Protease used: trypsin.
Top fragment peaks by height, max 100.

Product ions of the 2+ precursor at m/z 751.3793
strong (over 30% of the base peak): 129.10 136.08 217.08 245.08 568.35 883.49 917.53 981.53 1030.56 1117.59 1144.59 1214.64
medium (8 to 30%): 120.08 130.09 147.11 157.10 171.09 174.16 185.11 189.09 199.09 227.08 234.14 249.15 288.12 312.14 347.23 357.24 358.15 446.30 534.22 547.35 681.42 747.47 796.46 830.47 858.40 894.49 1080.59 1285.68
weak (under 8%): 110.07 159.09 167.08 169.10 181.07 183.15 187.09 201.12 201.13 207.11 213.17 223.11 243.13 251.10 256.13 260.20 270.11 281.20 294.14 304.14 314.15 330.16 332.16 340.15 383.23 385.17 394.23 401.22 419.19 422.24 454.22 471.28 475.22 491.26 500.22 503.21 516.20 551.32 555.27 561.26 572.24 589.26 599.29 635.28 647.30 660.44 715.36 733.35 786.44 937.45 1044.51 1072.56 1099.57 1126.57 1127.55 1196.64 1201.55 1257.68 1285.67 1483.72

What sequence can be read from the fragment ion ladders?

Neutral precursor mass: 1500.744 Da, from m/z 751.3793 at charge 2+.

y series read C-terminus first; origin at water plus a proton (19.018):
y1 147.11: +128.09 = K
y2 234.14: +87.03 = S
y3 347.23: +113.09 = L/I
y4 446.30: +99.07 = V
y5 547.35: +101.05 = T
y6 660.44: +113.09 = L/I
y7 747.47: +87.03 = S
y8 894.49: +147.02 = M(+15.99)
y9 981.53: +87.04 = S
y10 1144.59: +163.06 = Y
y11 1257.68: +113.09 = L/I
Remaining mass between the last y ion and MH+: 244.07 = possibly D + E, or M(+15.99) + P (order not shown)

What the steps support is <244.07>LYSM[+15.9949]SLTVLSK; they leave the rest open. I and L are not distinguished.

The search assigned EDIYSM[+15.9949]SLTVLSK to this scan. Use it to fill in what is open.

Gap 244.07 -> ED (244.070)
Total: 1500.738 Da calculated, 1500.744 Da from the precursor.

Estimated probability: 99%
Peak assignments:
| m/z | ion |
|---|---|
| 245.08 | b2 |
| 217.08 | a2 |
| 981.53 | y9 |
| 136.08 | immonium Y |
| 1144.59 | y10 |
| 917.53 | y9-CH4SO |
| 1080.59 | y10-CH4SO |
| 147.11 | y1 |
| 234.14 | y2 |
| 747.47 | y7 |
| 347.23 | y3 |
| 894.49 | y8 |
| 547.35 | y5 |
| 446.30 | y4 |
| 130.09 | y1-NH3 |
| 660.44 | y6 |
| 1127.55 | y10-NH3 |
| 340.15 | b3-H2O |
| 1257.68 | y11 |
| 1126.57 | y10-H2O |
| 503.21 | b4-H2O |
| 330.16 | a3 |
| 491.26 | y9²⁺ |